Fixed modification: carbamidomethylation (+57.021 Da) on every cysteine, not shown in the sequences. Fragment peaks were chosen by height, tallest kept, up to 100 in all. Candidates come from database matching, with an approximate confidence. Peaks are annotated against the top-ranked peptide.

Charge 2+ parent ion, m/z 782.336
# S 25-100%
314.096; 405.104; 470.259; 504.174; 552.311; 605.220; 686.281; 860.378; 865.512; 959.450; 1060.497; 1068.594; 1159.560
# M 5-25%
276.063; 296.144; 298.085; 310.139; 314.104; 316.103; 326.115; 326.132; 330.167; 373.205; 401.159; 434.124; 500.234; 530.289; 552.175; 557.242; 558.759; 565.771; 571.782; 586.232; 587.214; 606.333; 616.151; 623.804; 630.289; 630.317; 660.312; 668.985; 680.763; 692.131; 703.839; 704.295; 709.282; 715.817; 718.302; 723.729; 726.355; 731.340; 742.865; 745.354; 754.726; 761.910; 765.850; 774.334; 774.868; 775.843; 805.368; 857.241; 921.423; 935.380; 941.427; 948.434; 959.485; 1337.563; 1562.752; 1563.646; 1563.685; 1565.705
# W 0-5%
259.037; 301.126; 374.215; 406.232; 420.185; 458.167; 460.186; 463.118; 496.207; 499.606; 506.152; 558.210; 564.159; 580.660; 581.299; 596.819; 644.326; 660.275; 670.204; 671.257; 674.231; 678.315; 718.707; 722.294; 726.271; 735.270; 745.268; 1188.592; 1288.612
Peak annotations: 373.205 [y3+] | 470.259 [y4+] | 630.289 [y5+] | 731.340 [y6+] | 860.378 [y7+] | 959.450 [y8+] | 1060.497 [y9+] | 1159.560 [y10+] | 1288.612 [y11+] | 276.063 [b2+] | 405.104 [b3+] | 504.174 [b4+] | 605.220 [b5+] | 704.295 [b6+] | 941.427 [y8-H2O+] | 571.782 [y10-NH3++] | 715.817 [y12-H2O++] | 587.214 [b5-H2O+] | 686.281 [b6-H2O+]
Suggested sequence: DCEVTVETCPPEK
Confidence in the match: 99%
Modifications: only the fixed ones
Molecular formula: C63H102N16O26S2
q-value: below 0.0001
Observed mass: 1562.657 Da

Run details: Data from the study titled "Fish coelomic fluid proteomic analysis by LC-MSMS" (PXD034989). The proteins had been digested by trypsin. Measured on timsTOF Pro.